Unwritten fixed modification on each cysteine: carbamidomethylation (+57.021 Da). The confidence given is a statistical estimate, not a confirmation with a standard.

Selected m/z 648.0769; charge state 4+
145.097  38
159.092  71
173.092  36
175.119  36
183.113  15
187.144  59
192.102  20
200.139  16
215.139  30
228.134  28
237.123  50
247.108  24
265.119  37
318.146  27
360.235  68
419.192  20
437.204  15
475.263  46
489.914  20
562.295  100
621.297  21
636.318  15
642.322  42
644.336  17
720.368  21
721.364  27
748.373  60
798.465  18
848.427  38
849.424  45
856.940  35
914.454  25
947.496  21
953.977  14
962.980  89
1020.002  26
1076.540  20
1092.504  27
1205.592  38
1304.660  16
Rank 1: ATYTLNPDGTIHVLNETWSN[+0.9840]GKR picked at isotope +1
Probability correct: 90%
Mods: deamidation on N20
Explained intensity: 89%
Observed mass: 2588.278 Da (M+1 peak)
Residues the ladder does not order: A1-T2, Y3-T4, G9-I11, N15-E16, G21-K22
Peak labels:
mz,ion
145.097,a2
159.092,y4+++
173.092,b2
175.119,y1
187.144,TL-CO internal
200.139,LN-CO internal
215.139,TL internal
228.134,LN internal
237.123,TY-CO internal
247.108,TY-H2O internal
265.119,TY internal
318.146,b3-H2O
360.235,y3
419.192,b4-H2O
437.204,b4
475.263,y4
562.295,y5
621.297,PDGTIH internal
642.322,y17+++
721.364,y12++
748.373,y6
848.427,y15-NH3++
849.424,y7
856.940,y15++
914.454,y16++
953.977,y17-H2O++
962.980,y17++
1020.002,y18++
1076.540,y19++
1092.504,y9
1205.592,y10
1304.660,y11

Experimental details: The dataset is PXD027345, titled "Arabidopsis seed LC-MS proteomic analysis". The sample derives from Arabidopsis thaliana. Recorded for this sample: strain: Columbia-0; material: germinating seeds; genotype: wild type; extract: total protein, chloroform/methanol precipitation, tryptic digest. Digestion protease: trypsin. Acquisition: HCD on Q Exactive HF.